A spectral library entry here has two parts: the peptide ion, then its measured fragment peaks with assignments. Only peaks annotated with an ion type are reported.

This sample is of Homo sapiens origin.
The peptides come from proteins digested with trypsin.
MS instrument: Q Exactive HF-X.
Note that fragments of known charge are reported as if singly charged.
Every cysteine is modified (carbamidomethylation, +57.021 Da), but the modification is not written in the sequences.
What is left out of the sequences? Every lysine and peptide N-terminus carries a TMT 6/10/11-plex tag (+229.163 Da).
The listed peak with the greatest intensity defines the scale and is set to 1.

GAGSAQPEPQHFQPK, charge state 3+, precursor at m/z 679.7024
101.071:0.058 immonium Q
110.071:0.384 immonium H
198.123:0.042 internal QP-CO
199.108:0.069 internal PE-CO
226.118:0.115 internal QP
227.102:0.128 internal PE
230.170:0.297 tag ion
257.140:0.059 internal HF-CO
285.135:0.112 internal HF
287.192:0.029 b1
330.233:0.089 a2
358.228:0.130 b2
363.177:0.087 internal PQH
376.275:0.175 y1
413.193:0.060 internal QHF
415.251:0.038 b3
452.214:0.025 internal QPEP
473.329:1.000 y2
484.271:0.058 b4-H2O
502.282:0.198 b4
510.246:0.026 internal PQHF
545.326:0.068 a5
555.309:0.094 b5-H2O
573.319:0.319 b5
583.376:0.060 y3-H2O
584.359:0.147 y3-NH3
601.387:0.151 y3
638.304:0.050 internal PQHFQ
673.385:0.154 a6
701.378:0.871 b6
748.456:0.300 y4
885.515:0.302 y5
899.478:0.111 a8
927.473:0.391 b8
1110.626:0.214 y7
1124.590:0.028 a10
1152.586:0.132 b10
1261.651:0.066 a11
1289.642:0.080 b11
1564.766:0.042 b13
Posterior probability: 99%

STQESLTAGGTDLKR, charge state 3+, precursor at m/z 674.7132
175.119:0.059 y1
230.170:0.118 tag ion
317.202:0.024 b1
418.249:0.015 b2
546.309:0.026 b3
645.461:0.111 y3
744.373:0.021 b5-H2O
762.384:0.050 b5
875.466:0.022 b6
958.557:0.019 y7-NH3
975.578:0.032 y7
976.515:0.020 b7
1046.616:0.047 y8
1147.663:0.050 y9
1260.749:0.015 y10
1347.778:0.014 y11
1377.669:0.021 b12
1476.824:0.020 y12
1604.878:0.014 y13
1705.926:0.017 y14
2022.125:1.000 p
Posterior probability: 99%

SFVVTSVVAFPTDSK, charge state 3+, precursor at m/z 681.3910
120.081:0.355 immonium F
171.113:0.101 internal VA
199.108:0.069 internal PT
230.170:0.361 tag ion
314.134:0.033 internal PTD
317.202:0.035 b1
376.276:0.201 y1
463.308:0.460 y2
464.271:0.132 b2
535.344:0.040 a3
563.340:0.512 b3
578.335:0.225 y3
661.373:0.031 y4-H2O
662.408:0.482 b4
679.383:0.285 y4
745.445:0.217 b5-H2O
758.426:0.047 y5-H2O
763.456:0.220 b5
776.436:1.000 y5
832.477:0.853 b6-H2O
850.488:0.372 b6
923.505:0.154 y6
931.546:0.380 b7-H2O
949.557:0.200 b7
994.541:0.057 y7
1048.626:0.114 b8
1119.663:0.059 b9
Posterior probability: 99%

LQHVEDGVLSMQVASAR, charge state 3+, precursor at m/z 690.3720
101.071:0.050 immonium Q
104.053:0.042 immonium M
110.071:0.366 immonium H
158.092:0.038 y1-NH3
175.119:0.195 y1
201.123:0.039 internal LS
229.130:0.026 y2-NH3
230.170:0.190 tag ion
260.106:0.050 internal MQ
316.162:0.028 y3-NH3
333.188:0.045 y3
343.254:0.091 b1
347.138:0.056 internal SMQ
443.318:0.030 a2
471.313:0.498 b2
503.293:0.119 y5
580.377:0.302 a3
608.372:1.000 b3
614.325:0.039 y6-NH3
631.352:0.128 y6
679.445:0.102 a4
707.440:0.266 b4
762.392:0.118 y7
808.488:0.033 a5
836.483:0.182 b5
849.424:0.352 y8
933.499:0.027 b6-H2O
951.510:0.298 b6
962.508:0.262 y9
980.536:0.026 a7
990.522:0.030 b7-H2O
1008.531:0.781 b7
1061.576:0.031 y10
1079.605:0.222 a8
1107.599:0.125 b8
1118.598:0.091 y11
1233.623:0.069 y12
1362.666:0.083 y13
Posterior probability: 99%